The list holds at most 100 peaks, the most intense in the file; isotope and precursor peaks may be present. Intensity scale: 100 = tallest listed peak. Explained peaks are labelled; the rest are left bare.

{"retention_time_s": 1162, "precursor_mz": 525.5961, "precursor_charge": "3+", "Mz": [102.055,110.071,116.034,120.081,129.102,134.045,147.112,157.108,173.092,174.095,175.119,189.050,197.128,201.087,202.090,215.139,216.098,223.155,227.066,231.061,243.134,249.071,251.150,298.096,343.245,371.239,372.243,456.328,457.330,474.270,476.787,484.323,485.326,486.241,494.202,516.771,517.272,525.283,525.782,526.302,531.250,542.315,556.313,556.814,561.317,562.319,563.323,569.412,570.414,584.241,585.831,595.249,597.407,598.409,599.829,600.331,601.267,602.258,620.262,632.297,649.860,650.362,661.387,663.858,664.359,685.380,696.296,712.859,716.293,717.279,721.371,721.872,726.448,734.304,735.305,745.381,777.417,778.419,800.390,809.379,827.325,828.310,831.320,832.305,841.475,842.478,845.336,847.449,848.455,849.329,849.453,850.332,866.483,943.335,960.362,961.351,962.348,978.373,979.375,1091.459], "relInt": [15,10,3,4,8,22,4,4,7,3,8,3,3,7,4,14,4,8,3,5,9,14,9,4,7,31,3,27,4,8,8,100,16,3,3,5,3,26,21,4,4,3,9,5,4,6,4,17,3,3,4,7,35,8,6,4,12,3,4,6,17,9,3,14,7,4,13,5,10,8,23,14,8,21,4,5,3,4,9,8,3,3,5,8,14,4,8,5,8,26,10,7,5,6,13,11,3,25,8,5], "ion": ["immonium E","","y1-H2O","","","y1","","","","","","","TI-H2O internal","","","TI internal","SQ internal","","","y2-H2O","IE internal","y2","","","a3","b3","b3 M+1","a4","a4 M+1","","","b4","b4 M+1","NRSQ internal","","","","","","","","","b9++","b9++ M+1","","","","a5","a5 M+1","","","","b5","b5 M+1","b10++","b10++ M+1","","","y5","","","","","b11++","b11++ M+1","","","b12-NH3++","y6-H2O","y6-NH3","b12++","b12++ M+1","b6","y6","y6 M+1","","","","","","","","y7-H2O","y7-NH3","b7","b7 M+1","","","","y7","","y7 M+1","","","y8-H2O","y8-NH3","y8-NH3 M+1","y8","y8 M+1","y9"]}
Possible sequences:
* RTIIIEDNRSQDD (firm)
Formula: C63H107N21O26; Calculated monoisotopic mass: 1573.7696 Da; Precursor error: -2.0 ppm; Bonds covered: 10 of 12; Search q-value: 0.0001; From protein: Mitochondrial import inner membrane translocase subunit Tim21 (TIMM21, Q9BVV7); Taxon: Homo sapiens; Observed mass: 1573.766 Da

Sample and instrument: The analysed material came from Homo sapiens. Tissue homogenized, TCA precipitated, reduced/alkylated, Lys-C/trypsin in-solution digest, C18 SepPak desalting, high-pH reversed-phase prefractionation into 12 fractions; nano-LC C18 1 h gradient, Q Exactive HF, positive ESI, data-dependent Top12 HCD. Sample details: material: right atrium biopsy; clinical group: mitral valve regurgitation; fraction: 12. Enzymatic digestion was performed using trypsin. Precursor fragmentation: HCD.